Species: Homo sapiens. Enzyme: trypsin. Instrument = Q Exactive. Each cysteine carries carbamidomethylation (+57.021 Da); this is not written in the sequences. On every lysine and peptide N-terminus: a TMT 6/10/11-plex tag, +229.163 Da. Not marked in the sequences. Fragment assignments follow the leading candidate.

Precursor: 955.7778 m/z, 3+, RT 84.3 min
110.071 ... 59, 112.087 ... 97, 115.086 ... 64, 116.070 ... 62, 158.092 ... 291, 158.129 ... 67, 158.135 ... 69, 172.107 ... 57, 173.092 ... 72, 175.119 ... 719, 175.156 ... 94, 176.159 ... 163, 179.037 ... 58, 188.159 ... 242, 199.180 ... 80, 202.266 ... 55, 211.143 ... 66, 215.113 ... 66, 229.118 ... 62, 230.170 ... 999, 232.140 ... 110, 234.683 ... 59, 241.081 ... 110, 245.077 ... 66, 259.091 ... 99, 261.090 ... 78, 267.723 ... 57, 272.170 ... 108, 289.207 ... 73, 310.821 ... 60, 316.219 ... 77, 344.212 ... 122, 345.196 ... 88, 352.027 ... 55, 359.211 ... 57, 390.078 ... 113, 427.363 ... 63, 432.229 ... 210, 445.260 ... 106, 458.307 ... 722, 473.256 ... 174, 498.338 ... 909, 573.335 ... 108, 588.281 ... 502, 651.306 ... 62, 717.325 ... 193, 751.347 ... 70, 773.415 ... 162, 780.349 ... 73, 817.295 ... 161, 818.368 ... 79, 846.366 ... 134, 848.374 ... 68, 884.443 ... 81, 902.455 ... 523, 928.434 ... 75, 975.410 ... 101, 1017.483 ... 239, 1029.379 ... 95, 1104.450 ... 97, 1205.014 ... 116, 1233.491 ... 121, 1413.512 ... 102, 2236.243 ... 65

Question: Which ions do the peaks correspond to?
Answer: 175.119 = y1 +R, 232.140 = y2 +G, 458.307 = y4 +LL, 573.335 = y5 +D, 773.415 = y7 +AE, 902.455 = y8 +E, 1017.483 = y9 +D, 344.212 = b1 +N, 473.256 = b2 +E, 588.281 = b3 +D, 717.325 = b4 +E, 846.366 = b5 +E, 975.410 = b6 +E, 1104.450 = b7 +E, 1233.491 = b8 +E, 158.092 = y1-NH3, 215.113 = y2-NH3, 884.443 = y8-H2O, 316.219 = a1, 445.260 = a2, 818.368 = a5, 229.118 = internal DL, 241.081 = internal EE-H2O, 245.077 = internal ED, 259.091 = internal EE, 112.087 = imm R-NH3, 230.170 = cleaved tag

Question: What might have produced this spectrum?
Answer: {"NEDEEEEEEEKDEAEDLLGR": "99%"}